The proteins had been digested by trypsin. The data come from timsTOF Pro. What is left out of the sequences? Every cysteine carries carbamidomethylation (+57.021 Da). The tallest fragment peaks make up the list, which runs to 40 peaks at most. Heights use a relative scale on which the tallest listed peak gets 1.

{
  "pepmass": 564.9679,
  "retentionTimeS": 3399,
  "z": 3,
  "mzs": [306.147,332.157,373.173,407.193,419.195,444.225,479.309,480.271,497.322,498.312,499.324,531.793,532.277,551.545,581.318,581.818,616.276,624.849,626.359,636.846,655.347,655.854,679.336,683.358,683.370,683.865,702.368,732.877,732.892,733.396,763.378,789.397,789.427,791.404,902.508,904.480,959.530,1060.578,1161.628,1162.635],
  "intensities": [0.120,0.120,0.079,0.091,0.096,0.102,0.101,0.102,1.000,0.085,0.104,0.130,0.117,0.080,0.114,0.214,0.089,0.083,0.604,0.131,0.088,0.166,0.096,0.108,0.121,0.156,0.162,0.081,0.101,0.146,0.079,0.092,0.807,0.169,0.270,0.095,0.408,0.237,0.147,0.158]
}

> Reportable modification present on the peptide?
No, nothing to report.

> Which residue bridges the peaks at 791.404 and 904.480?
The peaks are 113.076 apart, matching leucine or isoleucine (L/I) with residue mass 113.084.

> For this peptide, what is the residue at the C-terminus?
Arginine, written R.

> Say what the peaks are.
y4: 497.322
y5 +E: 626.359
y6 +Y: 789.427
y7 +L: 902.508
y8 +G: 959.530
y8++: 480.271
y9 +T: 1060.578
y10 +T: 1161.628
y10++: 581.318
y12++ +GF: 683.358
y13++ +V: 732.892
b5: 532.277
b8 +TTG: 791.404
b9 +L: 904.480
y4-H2O: 479.309
int GFT: 306.147
int GFTT: 407.193
int DVGF: 419.195
y12++ 13C: 683.865
y13++ 13C: 733.396
y10 13C: 1162.635

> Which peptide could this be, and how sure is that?
LDVGFTTGLYEPPKR, 0.99

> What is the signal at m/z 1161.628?
m/z 1161.628 corresponds to y10, i.e. the last 10 residues (TTGLYEPPKR), charge 1+.

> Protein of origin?
DJ-1/PfpI domain-containing protein (EDS130_LOCUS10386, A0A814ADK8, Adineta ricciae), residues 481 to 495; it is shared, with other genes numbering 1.

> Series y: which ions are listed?
y4, y5, y6, y7, y8, y9, y10, y12 and y13.

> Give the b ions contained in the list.
b5, b8 and b9.